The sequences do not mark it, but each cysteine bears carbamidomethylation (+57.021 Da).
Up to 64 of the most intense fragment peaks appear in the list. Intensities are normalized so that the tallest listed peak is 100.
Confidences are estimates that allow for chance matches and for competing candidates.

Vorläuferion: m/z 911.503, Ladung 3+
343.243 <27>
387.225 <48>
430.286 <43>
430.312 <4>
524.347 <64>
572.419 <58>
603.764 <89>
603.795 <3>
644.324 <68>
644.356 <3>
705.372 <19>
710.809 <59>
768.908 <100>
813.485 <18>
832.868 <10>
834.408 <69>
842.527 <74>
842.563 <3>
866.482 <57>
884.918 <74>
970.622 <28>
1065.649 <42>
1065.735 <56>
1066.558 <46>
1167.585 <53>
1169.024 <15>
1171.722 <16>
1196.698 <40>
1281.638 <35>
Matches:
1. FFDRPFLPFLQQMPLNVVLSPVK: 60%
Neutral mass: 2731.487 Da
Explained peaks:
- 1065.649: y10
- 1196.698: y11
- 1167.585: b9
- 768.908: b12(2+)
- 834.408: b13(2+)

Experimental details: Biological source: Mus musculus. Conditions of this sample: method: nanoLC-MS/MS, timsTOF Pro. The digestion used trypsin.